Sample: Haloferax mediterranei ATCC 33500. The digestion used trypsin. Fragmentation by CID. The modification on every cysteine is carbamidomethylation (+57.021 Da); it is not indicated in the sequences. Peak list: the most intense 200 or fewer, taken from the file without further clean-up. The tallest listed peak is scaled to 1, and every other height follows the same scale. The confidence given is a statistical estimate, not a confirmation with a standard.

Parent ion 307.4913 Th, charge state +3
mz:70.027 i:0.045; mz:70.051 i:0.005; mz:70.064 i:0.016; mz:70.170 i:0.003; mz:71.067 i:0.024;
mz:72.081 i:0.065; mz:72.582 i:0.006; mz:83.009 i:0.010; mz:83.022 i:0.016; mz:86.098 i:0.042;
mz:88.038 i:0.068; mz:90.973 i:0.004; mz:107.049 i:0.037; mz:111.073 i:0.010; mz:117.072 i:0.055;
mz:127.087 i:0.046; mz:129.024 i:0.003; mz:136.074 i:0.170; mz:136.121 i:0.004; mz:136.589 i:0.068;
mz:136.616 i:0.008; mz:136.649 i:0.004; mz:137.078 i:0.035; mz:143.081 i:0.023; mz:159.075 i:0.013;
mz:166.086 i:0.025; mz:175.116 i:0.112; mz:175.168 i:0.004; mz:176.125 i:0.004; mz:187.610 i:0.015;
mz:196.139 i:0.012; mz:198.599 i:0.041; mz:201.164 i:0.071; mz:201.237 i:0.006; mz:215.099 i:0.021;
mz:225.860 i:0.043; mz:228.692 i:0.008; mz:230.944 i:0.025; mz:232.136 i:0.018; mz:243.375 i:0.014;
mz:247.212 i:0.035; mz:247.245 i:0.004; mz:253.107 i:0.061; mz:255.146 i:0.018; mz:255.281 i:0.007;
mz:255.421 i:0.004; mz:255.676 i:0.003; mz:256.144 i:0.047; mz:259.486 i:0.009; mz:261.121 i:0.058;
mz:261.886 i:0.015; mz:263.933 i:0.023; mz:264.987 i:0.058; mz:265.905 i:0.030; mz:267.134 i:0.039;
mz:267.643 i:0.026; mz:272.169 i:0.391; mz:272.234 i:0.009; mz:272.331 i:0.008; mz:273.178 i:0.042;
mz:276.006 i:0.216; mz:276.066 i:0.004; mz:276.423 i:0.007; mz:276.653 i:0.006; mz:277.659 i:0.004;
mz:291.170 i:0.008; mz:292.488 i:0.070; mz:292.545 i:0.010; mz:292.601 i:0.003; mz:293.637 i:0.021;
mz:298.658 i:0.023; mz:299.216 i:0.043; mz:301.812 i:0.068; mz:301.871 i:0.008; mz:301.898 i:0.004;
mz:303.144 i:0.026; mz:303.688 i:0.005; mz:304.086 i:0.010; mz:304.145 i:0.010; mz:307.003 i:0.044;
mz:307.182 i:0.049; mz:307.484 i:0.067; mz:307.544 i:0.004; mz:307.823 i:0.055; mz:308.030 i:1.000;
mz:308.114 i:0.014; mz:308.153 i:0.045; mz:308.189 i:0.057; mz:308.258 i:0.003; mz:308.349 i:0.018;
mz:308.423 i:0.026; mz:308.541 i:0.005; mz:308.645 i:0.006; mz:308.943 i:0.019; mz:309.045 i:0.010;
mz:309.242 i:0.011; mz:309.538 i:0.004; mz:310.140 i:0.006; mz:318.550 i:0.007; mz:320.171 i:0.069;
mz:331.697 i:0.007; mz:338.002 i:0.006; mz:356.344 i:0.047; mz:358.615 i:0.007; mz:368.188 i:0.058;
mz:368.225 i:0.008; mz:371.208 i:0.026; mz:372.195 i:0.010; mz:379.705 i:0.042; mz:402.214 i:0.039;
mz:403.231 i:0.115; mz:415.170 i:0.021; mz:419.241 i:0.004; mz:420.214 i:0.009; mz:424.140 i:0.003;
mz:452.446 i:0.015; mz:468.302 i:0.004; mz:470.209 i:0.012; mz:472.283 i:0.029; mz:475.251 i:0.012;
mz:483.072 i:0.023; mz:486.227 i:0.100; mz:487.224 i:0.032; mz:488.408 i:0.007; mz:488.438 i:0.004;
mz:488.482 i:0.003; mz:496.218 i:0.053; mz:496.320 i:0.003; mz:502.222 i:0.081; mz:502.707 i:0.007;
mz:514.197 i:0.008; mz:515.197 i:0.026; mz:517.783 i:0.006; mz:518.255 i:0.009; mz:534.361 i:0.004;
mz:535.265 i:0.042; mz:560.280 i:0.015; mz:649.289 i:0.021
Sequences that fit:
#1 YRVDDPR [fairly confident]
PTMs: none; Formula: C39H61N13O13; Mass error: +1.0 ppm; Intensity explained: 26%; Backbone bonds with an ion: 4 of 6; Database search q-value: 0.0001; Protein match: Dihydroorotate dehydrogenase (quinone) (pyrD, I3R8P0); Protein positions: 49-55
Fragment matches: 175.12 y1; 272.17 y2; 136.59 y2++; 502.22 y4; 320.17 b2; 419.24 b3; 649.29 b5; 255.15 y2-NH3; 303.14 b2-NH3; 402.21 b3-NH3; 301.81 parent-NH3+++; 486.23 internal RVDD; 70.06 P immonium; 72.08 V immonium; 88.04 D immonium; 136.07 Y immonium; 304.15 b2-NH3 isotope